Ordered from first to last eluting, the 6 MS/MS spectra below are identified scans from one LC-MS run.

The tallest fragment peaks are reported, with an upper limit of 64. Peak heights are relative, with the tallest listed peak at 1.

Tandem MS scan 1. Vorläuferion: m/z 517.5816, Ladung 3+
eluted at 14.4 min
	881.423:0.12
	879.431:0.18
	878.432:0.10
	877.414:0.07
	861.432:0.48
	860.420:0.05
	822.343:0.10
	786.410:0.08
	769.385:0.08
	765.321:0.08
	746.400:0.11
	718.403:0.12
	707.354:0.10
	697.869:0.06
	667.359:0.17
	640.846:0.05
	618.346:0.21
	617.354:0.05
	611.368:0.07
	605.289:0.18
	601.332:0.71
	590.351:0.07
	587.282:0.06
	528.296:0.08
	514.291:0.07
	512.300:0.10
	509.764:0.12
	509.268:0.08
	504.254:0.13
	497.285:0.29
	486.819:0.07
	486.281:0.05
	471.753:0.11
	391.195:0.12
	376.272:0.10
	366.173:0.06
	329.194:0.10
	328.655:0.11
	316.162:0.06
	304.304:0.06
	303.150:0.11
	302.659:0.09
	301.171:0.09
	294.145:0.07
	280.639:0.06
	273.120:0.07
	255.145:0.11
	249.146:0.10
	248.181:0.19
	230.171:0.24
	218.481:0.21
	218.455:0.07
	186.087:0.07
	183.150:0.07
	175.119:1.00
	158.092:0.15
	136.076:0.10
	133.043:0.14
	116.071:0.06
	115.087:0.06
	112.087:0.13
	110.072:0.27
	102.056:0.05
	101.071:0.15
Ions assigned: 175.12 y_1 | 391.20 y_3 | 601.33 y_5 | 301.17 y_5^2 | 786.41 y_7 | 605.29 b_3 | 765.32 b_4 | 822.34 b_5 | 158.09 y_1-NH3 | 273.12 y_2-NH3 | 769.39 y_7-NH3 | 587.28 b_3-H2O | 101.07 imm Q | 112.09 imm R-NH3 | 133.04 imm C(cam) | 230.17 whole tag
Assignment: (tmt)-C(cam)NTC(cam)GQPITDR
Match confidence: very high

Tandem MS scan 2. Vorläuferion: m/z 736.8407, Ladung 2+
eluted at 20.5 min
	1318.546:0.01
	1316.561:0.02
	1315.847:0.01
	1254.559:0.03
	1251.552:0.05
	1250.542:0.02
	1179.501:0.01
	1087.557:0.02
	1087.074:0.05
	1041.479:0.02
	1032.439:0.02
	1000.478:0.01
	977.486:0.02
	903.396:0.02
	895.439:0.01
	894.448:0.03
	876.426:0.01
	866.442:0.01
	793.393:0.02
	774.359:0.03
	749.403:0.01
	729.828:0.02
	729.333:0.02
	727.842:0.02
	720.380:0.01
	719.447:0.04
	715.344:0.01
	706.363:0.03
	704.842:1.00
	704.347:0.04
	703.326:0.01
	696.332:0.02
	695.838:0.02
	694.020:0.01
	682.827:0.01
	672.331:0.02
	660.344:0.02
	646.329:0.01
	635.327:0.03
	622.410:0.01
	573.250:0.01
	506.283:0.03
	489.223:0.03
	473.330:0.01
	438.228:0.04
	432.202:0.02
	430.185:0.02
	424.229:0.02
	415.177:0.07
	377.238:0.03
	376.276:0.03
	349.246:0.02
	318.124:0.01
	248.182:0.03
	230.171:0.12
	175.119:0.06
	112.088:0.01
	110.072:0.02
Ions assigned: 175.12 y_1 | 432.20 y_3 | 377.24 b_1 | 506.28 b_2 | 635.33 b_3 | 706.36 b_4 | 793.39 b_5 | 894.45 b_6 | 1041.48 b_7 | 318.12 y_2-NH3 | 415.18 y_3-NH3 | 774.36 y_7-CH4SO | 903.40 y_8-CH4SO | 1032.44 y_9-CH4SO | 876.43 b_6-H2O | 977.49 b_7-CH4SO | 349.25 a_1 | 704.84 precursor-CH4SO^2 | 727.84 precursor-H2O^2 | 112.09 imm R-NH3 | 230.17 whole tag
Assignment: (tmt)-FEEASTM(ox)PC(cam)R
Match confidence: very high

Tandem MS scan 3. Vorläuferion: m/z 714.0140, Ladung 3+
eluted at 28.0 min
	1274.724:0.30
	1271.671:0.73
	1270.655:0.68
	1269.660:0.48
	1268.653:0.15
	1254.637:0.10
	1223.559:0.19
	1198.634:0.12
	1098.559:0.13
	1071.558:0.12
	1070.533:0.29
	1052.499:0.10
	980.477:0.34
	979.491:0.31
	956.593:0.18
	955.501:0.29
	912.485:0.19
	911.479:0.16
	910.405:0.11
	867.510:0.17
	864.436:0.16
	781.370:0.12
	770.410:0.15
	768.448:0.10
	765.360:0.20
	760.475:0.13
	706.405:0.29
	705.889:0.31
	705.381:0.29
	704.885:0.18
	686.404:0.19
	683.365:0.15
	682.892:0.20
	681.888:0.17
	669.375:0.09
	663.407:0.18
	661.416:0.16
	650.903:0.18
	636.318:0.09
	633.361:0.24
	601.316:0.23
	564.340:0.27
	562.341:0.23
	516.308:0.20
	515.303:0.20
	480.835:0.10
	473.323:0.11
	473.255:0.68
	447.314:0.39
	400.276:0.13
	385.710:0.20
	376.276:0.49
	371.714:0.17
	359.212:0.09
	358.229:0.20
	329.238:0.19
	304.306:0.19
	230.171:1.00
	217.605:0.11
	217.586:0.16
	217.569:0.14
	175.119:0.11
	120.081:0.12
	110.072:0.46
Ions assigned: 175.12 y_1 | 781.37 y_6 | 910.41 y_7 | 1223.56 y_10 | 633.36 b_3 | 770.41 b_4 | 385.71 b_4^2 | 110.07 imm H | 120.08 imm F | 230.17 whole tag
Assignment: (tmt)-FQQHFGQQEC(cam)VSPYR
Match confidence: high
Probable co-eluting peptide: (tmt)-QDYEVGMK(tmt) (2+, m/z 714.39): 376.28 y_1 | 473.26 b_2 | 564.34 y_3 | 636.32 b_3 | 663.41 y_4 | 765.36 b_4 | 864.44 b_5 | 1052.50 b_7 | 1070.53 y_7

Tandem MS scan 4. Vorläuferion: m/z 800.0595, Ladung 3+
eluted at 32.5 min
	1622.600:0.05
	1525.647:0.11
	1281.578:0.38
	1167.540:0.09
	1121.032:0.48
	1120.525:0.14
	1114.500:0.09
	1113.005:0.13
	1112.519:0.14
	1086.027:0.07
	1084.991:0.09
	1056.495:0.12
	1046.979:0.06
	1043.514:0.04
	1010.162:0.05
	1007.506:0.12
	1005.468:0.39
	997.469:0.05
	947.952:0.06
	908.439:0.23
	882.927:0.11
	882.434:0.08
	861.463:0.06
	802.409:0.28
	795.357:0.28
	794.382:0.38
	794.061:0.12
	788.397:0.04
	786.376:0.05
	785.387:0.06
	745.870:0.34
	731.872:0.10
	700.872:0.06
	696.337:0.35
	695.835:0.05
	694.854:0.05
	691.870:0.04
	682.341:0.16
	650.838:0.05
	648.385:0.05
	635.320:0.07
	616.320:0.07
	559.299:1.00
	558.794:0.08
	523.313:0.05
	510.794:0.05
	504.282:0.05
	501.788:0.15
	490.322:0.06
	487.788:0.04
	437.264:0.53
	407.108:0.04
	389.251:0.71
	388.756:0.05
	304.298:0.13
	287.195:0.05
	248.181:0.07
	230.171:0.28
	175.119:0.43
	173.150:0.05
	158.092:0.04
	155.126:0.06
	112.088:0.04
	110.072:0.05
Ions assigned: 175.12 y_1 | 389.25 y_3 | 504.28 y_4 | 635.32 y_5 | 795.36 y_6 | 908.44 y_7 | 1007.51 y_8 | 1167.54 y_9 | 1281.58 y_10 | 1525.65 y_12 | 1056.50 y_15^2 | 287.20 b_1 | 437.26 b_4^2 | 501.79 b_5^2 | 559.30 b_6^2 | 616.32 b_7^2 | 696.34 b_8^2 | 745.87 b_9^2 | 802.41 b_10^2 | 882.43 b_11^2 | 947.95 b_12^2 | 1005.47 b_13^2 | 1112.52 b_15^2 | 158.09 y_1-NH3 | 1046.98 b_14-H2O^2 | 794.06 precursor-H2O^3 | 794.38 precursor-NH3^3 | 407.11 int C(cam)MD | 112.09 imm R-NH3 | 230.17 whole tag
Assignment: (tmt)-GNK(tmt)DEDNC(cam)VIC(cam)MDTIR
Match confidence: very high

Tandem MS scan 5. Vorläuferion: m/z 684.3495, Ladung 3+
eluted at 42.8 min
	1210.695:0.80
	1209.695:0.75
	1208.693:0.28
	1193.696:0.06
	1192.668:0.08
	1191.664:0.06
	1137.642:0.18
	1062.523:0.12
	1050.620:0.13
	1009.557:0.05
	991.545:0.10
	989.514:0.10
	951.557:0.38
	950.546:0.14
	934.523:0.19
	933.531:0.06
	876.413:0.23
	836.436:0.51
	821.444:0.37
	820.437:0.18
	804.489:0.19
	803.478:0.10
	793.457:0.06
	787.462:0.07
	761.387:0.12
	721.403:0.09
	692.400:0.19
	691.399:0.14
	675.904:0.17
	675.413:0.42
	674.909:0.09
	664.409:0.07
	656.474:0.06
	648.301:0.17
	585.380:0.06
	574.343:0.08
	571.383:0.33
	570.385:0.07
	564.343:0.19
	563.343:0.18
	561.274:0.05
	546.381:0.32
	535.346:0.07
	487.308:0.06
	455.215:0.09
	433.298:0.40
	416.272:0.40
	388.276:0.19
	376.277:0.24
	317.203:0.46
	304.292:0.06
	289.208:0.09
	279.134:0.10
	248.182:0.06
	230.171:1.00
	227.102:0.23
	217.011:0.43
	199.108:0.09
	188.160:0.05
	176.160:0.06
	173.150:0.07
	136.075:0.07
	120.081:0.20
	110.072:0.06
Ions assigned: 561.27 y_5 | 648.30 y_6 | 761.39 y_7 | 876.41 y_8 | 989.51 y_9 | 487.31 b_3 | 574.34 b_4 | 721.40 b_5 | 836.44 b_6 | 1062.52 b_8 | 120.08 imm F | 230.17 whole tag
Assignment: (tmt)-AVSSFDPEIDLSNQSGR
Match confidence: high

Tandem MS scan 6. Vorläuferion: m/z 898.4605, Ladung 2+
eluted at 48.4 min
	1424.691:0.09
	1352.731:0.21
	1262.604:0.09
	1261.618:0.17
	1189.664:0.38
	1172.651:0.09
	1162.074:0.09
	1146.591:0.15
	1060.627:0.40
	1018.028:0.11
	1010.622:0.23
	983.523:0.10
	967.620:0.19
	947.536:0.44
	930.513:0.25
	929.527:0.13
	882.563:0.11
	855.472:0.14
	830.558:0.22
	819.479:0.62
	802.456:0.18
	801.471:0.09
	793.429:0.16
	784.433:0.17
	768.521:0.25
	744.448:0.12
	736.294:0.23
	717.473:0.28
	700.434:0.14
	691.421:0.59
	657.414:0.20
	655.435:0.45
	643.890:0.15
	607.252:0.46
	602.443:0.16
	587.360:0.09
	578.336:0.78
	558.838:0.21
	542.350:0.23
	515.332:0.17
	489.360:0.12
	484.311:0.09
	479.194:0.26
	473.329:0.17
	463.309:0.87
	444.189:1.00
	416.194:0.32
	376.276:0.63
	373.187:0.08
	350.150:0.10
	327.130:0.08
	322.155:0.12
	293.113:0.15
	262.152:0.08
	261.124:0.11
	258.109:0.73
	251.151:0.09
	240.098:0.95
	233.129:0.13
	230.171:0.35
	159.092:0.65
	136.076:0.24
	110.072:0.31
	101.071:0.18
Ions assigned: 376.28 y_1 | 463.31 y_2 | 578.34 y_3 | 691.42 y_4 | 819.48 y_5 | 947.54 y_6 | 1060.63 y_7 | 1189.66 y_8 | 1352.73 y_9 | 258.11 b_2 | 444.19 b_3 | 607.25 b_4 | 736.29 b_5 | 801.47 y_5-H2O | 802.46 y_5-NH3 | 929.53 y_6-H2O | 930.51 y_6-NH3 | 240.10 b_2-H2O | 416.19 a_3 | 293.11 int YE | 322.16 int WY-CO | 350.15 int WY | 479.19 int WYE | 101.07 imm Q | 136.08 imm Y | 159.09 imm W | 230.17 whole tag
Assignment: (ac)-SQWYELQQLDSK(tmt)
Match confidence: very high

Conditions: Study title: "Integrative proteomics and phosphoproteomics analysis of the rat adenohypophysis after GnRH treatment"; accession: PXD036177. Sample: Rattus norvegicus. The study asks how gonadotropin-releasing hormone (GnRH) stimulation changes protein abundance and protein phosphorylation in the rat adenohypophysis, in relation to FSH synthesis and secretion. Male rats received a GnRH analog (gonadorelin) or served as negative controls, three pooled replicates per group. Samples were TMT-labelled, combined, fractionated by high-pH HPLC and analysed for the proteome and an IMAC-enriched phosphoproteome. Experimental condition: material: adenohypophysis; multiplexed conditions: negative control and GnRH (gonadorelin) treated. The enzyme used for digestion was trypsin. Acquisition details: instrument Q Exactive HF, fragmentation HCD.